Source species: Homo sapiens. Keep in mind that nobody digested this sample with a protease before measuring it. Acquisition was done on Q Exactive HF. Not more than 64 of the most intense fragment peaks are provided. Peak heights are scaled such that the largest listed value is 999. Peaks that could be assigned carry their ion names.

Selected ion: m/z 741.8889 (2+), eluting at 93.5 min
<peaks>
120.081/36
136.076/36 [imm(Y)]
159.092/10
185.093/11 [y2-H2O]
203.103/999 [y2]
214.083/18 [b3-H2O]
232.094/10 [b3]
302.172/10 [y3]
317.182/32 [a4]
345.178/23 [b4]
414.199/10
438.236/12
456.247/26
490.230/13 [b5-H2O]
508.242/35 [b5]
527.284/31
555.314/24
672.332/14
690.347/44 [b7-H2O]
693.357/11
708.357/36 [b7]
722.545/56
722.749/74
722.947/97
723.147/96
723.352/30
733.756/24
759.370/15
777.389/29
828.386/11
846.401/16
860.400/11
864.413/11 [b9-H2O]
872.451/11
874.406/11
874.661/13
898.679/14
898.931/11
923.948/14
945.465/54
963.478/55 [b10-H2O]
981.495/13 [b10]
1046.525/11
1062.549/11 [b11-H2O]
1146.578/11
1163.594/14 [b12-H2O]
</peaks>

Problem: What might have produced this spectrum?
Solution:
1. SSGLYSLSSVVTVPS	0.99

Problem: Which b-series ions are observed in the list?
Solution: b3, b4, b5, b7 and b10.

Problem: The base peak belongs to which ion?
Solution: The peak at m/z 203.103 is assigned to y2, which represents the last 2 residues (PS), charge 1+.

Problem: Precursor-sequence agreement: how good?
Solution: The theoretical value, m/z 741.8879, yields a relative error of +1.3 ppm.